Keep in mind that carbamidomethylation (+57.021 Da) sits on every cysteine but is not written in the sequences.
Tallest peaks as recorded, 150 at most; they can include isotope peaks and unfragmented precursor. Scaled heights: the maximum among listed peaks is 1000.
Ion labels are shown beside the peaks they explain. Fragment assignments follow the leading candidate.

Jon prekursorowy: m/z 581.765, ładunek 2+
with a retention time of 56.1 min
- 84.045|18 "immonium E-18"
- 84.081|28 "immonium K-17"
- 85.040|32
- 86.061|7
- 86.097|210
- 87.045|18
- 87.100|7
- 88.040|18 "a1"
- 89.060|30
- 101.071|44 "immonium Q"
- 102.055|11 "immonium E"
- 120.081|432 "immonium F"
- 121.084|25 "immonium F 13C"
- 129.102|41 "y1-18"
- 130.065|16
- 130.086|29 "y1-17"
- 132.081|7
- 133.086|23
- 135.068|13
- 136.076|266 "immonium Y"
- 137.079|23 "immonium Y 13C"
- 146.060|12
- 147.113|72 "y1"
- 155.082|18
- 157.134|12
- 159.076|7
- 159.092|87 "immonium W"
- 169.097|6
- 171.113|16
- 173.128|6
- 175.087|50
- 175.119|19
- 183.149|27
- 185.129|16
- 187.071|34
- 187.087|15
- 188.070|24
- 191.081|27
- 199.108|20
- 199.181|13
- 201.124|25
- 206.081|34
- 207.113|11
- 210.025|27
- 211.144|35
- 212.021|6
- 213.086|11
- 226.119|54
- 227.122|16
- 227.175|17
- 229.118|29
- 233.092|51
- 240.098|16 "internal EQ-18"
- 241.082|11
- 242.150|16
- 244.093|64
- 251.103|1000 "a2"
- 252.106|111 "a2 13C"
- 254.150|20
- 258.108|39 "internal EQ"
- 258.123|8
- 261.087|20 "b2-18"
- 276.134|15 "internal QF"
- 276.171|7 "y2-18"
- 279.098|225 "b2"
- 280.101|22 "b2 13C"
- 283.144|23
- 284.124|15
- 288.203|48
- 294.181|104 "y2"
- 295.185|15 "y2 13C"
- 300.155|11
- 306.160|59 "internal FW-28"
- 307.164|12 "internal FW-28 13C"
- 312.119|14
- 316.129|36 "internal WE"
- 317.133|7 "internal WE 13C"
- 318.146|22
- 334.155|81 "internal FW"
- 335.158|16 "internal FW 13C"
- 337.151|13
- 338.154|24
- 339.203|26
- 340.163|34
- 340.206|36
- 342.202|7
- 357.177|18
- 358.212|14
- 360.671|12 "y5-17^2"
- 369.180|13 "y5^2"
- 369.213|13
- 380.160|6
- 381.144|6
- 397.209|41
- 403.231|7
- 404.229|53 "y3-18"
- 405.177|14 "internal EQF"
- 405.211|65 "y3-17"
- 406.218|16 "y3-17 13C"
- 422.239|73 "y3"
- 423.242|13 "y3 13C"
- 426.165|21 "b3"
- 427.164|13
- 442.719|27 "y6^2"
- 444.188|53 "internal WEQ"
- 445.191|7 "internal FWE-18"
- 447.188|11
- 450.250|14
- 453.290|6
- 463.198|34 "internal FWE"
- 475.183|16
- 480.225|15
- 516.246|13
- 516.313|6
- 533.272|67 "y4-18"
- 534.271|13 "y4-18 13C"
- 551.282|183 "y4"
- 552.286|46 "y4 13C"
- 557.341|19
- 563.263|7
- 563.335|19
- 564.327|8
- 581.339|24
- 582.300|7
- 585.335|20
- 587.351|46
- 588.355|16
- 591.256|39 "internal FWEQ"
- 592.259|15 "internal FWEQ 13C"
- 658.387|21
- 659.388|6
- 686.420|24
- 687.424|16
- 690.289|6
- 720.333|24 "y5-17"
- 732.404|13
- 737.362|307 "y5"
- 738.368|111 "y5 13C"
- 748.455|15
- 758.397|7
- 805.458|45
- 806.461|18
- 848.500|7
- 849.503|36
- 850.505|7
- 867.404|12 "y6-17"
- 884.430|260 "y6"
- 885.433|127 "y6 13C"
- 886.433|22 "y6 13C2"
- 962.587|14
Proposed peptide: DYFWEQFK
Probability correct: 0.99
Alternatives: none in contention
Modified residues: none
Monoisotopic mass: 1161.5131 Da
Protein match: Slr1501 protein (slr1501, P72625)
Residues: 204-211
Species: Synechocystis sp.
Residues the ladder does not order: D1-Y2

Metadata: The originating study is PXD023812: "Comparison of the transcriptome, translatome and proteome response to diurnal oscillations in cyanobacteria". The sample derives from Synechocystis sp. PCC 6803 substr. GT-I. Bead-beating lysis in 8 M urea/TEAB, DTT/CAA reduction-alkylation, Lys-C then trypsin digestion, C18 Sep-Pak cleanup; nanoLC on 50 cm C18 column, 90 min gradient, Q Exactive HF data-dependent Top 8 acquisition. Proteins were proteolysed with trypsin. Recorded with HCD fragmentation (instrument: Q Exactive HF).